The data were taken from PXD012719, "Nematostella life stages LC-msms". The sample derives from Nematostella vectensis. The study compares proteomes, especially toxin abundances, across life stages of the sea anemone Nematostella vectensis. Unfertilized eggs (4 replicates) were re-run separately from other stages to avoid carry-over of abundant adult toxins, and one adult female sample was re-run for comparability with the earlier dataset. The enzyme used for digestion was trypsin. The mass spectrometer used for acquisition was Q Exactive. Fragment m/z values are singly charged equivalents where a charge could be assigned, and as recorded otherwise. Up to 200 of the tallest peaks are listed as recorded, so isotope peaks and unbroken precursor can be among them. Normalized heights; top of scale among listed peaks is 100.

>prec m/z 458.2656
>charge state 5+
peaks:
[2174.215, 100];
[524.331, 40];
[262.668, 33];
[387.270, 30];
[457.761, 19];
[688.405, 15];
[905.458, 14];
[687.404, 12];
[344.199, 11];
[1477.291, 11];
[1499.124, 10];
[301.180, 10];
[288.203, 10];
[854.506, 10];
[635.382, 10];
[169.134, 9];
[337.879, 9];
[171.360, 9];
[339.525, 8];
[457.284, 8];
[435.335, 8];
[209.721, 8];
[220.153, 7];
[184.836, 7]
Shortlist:
* LMRDIEFLKEVLLYHVIR	high
Mods: none | Calculated mass: 2286.2922 Da | Precursor error: -0.3 ppm | Explained intensity: 61% | Source protein: FAS1 domain-containing protein (NEMVEDRAFT_v1g170371, A7SGF7) | Protein positions: 27-44 | Observed mass: 2286.292 Da | Residues whose order the peaks leave open: M2-F7, K9-L13, I17-R18
Annotation: 288.203 (y2), 387.270 (y3), 524.331 (y4), 262.668 (y4²⁺), 344.199 (y5²⁺), 635.382 (y10²⁺), 2174.215 (y17), 905.458 (b7)